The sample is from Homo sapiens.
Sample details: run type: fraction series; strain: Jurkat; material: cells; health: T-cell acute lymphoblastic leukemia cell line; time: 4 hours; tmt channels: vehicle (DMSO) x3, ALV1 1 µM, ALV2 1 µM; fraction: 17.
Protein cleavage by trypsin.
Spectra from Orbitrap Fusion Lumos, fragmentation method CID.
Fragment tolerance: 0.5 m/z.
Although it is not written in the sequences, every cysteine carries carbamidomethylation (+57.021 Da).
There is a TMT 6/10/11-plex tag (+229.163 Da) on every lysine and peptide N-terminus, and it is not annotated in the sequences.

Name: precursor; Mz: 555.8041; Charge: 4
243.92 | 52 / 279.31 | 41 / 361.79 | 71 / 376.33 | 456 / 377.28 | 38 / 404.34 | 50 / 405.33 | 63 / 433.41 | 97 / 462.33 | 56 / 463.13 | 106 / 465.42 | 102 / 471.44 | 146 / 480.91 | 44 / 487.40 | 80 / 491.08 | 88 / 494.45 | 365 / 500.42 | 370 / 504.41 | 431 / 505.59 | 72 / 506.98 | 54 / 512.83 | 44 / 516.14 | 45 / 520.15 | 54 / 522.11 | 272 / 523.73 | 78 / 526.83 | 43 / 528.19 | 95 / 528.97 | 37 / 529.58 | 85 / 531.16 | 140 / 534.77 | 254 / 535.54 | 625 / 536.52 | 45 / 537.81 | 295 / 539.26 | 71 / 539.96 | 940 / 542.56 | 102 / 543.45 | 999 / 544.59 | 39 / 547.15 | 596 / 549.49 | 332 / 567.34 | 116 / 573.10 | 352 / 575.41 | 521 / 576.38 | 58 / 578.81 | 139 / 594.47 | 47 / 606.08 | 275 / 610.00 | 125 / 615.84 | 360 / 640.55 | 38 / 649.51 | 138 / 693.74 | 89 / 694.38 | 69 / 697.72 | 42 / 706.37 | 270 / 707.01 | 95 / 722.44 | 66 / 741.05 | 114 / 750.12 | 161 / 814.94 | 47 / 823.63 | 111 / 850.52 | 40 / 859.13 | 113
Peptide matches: {"RPVSYQHLSNSM[+15.9949]AQK": "almost certain, 99%"}
Elemental formula: C90[13C]8H160N26[15N]2O28S
Error: -0.6 ppm
Matched intensity: 45%
Protein: Zinc finger protein 217 (ZNF217, O75362)
Position in protein: 1015-1029
Organism: Homo sapiens
Precursor neutral mass: 2219.187 Da
Peak annotations: 547.15 y12(3+), 575.41 y3, 376.33 y1, 504.41 y2, 500.42 b11(3+), 615.84 b14(3+), 573.10 b13(3+), 549.49 b7(2+) or b12(3+), 606.08 b8(2+), 706.37 b10(2+), 750.12 b11(2+), 471.44 b10(3+), 649.51 b9(2+), 741.05 b11-H2O(2+), 859.13 b13(2+), 823.63 b12(2+), 433.41 b9(3+), 505.59 y2 iso1, 722.44 y4, 576.38 y3 iso1, 377.28 y1 iso1